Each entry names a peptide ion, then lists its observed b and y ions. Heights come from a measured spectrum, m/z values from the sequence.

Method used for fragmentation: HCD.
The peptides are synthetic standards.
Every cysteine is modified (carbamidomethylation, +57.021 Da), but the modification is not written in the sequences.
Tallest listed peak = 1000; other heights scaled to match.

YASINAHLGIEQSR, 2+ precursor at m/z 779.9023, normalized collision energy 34
175.119 ... 348 "y1"
235.108 ... 272 "b2"
262.151 ... 77 "y2"
322.140 ... 326 "b3"
390.210 ... 152 "y3"
470.254 ... 187 "y8++"
505.773 ... 70 "y9++"
519.252 ... 157 "y4"
562.794 ... 97 "y10++"
619.336 ... 61 "y11++"
620.304 ... 40 "b6"
632.336 ... 77 "y5"
662.852 ... 185 "y12++"
689.358 ... 1000 "y6"
698.371 ... 70 "y13++"
802.442 ... 713 "y7"
870.447 ... 57 "b8"
939.501 ... 744 "y8"
1010.538 ... 470 "y9"
1124.581 ... 709 "y10"
1169.595 ... 31 "b11"
1237.665 ... 101 "y11"
1324.697 ... 181 "y12"

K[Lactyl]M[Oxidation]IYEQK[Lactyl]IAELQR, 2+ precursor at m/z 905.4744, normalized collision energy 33
175.119 ... 1000 "y1"
303.178 ... 147 "y2"
348.159 ... 490 "b2"
416.262 ... 243 "y3"
441.207 ... 88 "b6++"
461.243 ... 199 "b3"
545.304 ... 138 "y4"
616.341 ... 276 "y5"
729.425 ... 183 "y6"
818.419 ... 52 "b12++"
929.541 ... 143 "y7"
1057.600 ... 160 "y8"
1186.643 ... 191 "y9"
1349.706 ... 176 "y10"
1462.790 ... 86 "y11"

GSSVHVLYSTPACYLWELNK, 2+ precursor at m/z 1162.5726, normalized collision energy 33
147.113 ... 133 "y1"
261.156 ... 340 "y2"
374.240 ... 251 "y3"
468.220 ... 1000 "b5"
503.282 ... 297 "y4"
567.289 ... 990 "b6"
680.373 ... 477 "b7"
689.362 ... 347 "y5"
802.446 ... 117 "y6"
843.436 ... 315 "b8"
930.468 ... 146 "b9"
965.509 ... 81 "y7"
1031.516 ... 113 "b10"
1128.568 ... 100 "b11"
1199.605 ... 95 "b12"
1293.630 ... 292 "y10"
1359.636 ... 78 "b13"
1394.677 ... 105 "y11"
1481.709 ... 157 "y12"
1644.773 ... 111 "y13"
1757.857 ... 129 "y14"

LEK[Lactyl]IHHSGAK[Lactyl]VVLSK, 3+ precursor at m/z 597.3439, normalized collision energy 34
147.113 ... 497 "y1"
234.145 ... 1000 "y2"
243.134 ... 346 "b2"
347.229 ... 543 "y3"
373.245 ... 25 "y6++"
408.763 ... 19 "y7++"
415.730 ... 35 "b6++"
443.250 ... 470 "b3"
446.297 ... 354 "y4"
459.246 ... 31 "b7++"
487.756 ... 43 "b8++"
523.275 ... 58 "b9++"
545.366 ... 179 "y5"
549.319 ... 412 "y10++"
556.334 ... 30 "b4"
617.849 ... 515 "y11++"
623.333 ... 963 "b10++"
672.867 ... 405 "b11++"
674.391 ... 209 "y12++"
693.393 ... 148 "b5"
722.401 ... 136 "b12++"
745.482 ... 108 "y6"
774.449 ... 884 "y13++"
816.519 ... 47 "y7"
830.452 ... 290 "b6"
838.970 ... 683 "y14++"
873.540 ... 244 "y8"
917.484 ... 41 "b7"
960.572 ... 499 "y9"
1045.542 ... 122 "b9"
1097.631 ... 452 "y10"
1234.690 ... 108 "y11"
1245.659 ... 64 "b10"
1344.727 ... 65 "b11"
1347.774 ... 29 "y12"
1443.795 ... 79 "b12"

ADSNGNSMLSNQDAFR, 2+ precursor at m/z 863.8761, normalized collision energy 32
175.119 ... 280 "y1"
187.071 ... 122 "b2"
274.103 ... 66 "b3"
322.187 ... 127 "y2"
388.146 ... 17 "b4"
393.224 ... 260 "y3"
445.168 ... 86 "b5"
475.738 ... 15 "y8++"
508.251 ... 160 "y4"
559.211 ... 43 "b6"
584.774 ... 5 "y10++"
636.310 ... 110 "y5"
646.243 ... 25 "b7"
750.353 ... 254 "y6"
777.283 ... 6 "b8"
837.385 ... 1000 "y7"
890.367 ... 12 "b9"
950.469 ... 569 "y8"
977.399 ... 4 "b10"
1081.510 ... 416 "y9"
1168.542 ... 350 "y10"
1282.584 ... 97 "y11"
1334.528 ... 12 "b13"
1339.606 ... 223 "y12"
1453.649 ... 2 "y13"
1540.681 ... 11 "y14"
1552.633 ... 2 "b15"

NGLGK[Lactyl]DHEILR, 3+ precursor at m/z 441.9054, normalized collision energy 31
172.072 ... 169 "b2"
175.119 ... 798 "y1"
288.203 ... 96 "y2"
334.198 ... 86 "y5++"
342.177 ... 33 "b4"
391.711 ... 276 "y6++"
397.693 ... 26 "b7++"
401.287 ... 129 "y3"
491.769 ... 131 "y7++"
520.280 ... 1000 "y8++"
530.330 ... 146 "y4"
576.822 ... 229 "y9++"
605.333 ... 258 "y10++"
667.389 ... 124 "y5"
782.416 ... 285 "y6"

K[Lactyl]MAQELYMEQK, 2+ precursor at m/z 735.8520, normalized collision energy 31
147.113 ... 223 "y1"
275.171 ... 297 "y2"
332.164 ... 612 "b2"
403.201 ... 643 "b3"
404.214 ... 279 "y3"
531.260 ... 82 "b4"
534.249 ... 38 "b8++"
534.755 ... 2 "y8++"
535.254 ... 533 "y4"
660.302 ... 100 "b5"
698.318 ... 380 "y5"
773.386 ... 32 "b6"
811.402 ... 365 "y6"
936.450 ... 61 "b7"
940.444 ... 401 "y7"
1067.490 ... 35 "b8"
1068.503 ... 224 "y8"
1139.540 ... 1000 "y9"
1196.533 ... 10 "b9"
1270.581 ... 310 "y10"

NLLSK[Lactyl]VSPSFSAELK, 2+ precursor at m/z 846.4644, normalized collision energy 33
147.113 ... 711 "y1"
228.134 ... 932 "b2"
260.197 ... 439 "y2"
341.218 ... 820 "b3"
428.250 ... 203 "b4"
547.309 ... 224 "y5"
781.409 ... 315 "y7"
878.462 ... 1000 "y8"
965.494 ... 970 "y9"
1064.562 ... 644 "y10"
1351.710 ... 878 "y12"

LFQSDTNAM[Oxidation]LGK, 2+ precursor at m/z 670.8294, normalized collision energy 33
147.113 ... 366 "y1"
204.134 ... 475 "y2"
261.160 ... 565 "b2"
317.218 ... 246 "y3"
389.218 ... 121 "b3"
464.254 ... 251 "y4"
535.291 ... 258 "y5"
649.334 ... 273 "y6"
750.381 ... 337 "y7"
865.408 ... 367 "y8"
952.440 ... 1000 "y9"
1080.499 ... 362 "y10"